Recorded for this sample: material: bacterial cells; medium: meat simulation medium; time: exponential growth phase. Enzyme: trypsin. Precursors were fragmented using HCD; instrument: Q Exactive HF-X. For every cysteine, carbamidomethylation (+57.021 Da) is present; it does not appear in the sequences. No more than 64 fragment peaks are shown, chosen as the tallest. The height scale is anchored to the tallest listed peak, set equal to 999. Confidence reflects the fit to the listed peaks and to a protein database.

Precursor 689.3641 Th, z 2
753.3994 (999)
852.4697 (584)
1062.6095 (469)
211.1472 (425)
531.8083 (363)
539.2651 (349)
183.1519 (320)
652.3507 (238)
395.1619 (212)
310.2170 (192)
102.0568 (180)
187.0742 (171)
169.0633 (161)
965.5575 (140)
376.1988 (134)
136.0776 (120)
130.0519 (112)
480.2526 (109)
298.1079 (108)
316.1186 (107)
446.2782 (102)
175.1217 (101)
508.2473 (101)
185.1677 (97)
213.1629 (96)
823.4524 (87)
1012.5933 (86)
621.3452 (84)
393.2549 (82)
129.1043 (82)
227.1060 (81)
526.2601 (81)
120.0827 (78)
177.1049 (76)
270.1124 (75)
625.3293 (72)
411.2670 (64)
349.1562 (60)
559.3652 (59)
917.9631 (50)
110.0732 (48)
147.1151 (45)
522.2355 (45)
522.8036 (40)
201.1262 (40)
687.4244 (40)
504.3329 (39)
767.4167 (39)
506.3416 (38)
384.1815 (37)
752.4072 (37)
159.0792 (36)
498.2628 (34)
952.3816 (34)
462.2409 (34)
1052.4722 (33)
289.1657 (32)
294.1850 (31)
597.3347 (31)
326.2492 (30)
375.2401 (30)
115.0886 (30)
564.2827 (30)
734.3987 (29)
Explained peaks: 753.40 (y6); 852.47 (y7); 1062.61 (y9); 211.15 (int. PL); 531.81 (y9²⁺); 539.27 (y4); 183.15 (int. PL-CO); 652.35 (y5); 395.16 (b4-H2O); 310.22 (int. PLV); 102.06 (a1); 187.07 (b2); 169.06 (b2-H2O); 965.56 (y8); 376.20 (y3); 136.08 (Y immonium); 298.11 (b3-H2O); 316.12 (b3); 175.12 (y1); 508.25 (b5-H2O); 185.17 (int. LV-CO); 213.16 (int. LV); 227.11 (int. EP); 526.26 (b5); 625.33 (b6); 411.27 (int. PLVT); 522.24 (y4-NH3); 522.80 (y9-H2O²⁺); 201.13 (int. VT); 159.08 (a2); 498.26 (a5); 289.17 (y2); 597.33 (a6)
Possible identities:
  EGEPLVTIYSNR [99%]
Formula: C60H96N16O21 | Calculated mass: 1376.6936 Da | Precursor mass error: +14.5 ppm | Matched intensity: 78% | Cleavages seen: 10 of 11 | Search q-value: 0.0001 | Precursor neutral mass: 1376.714 Da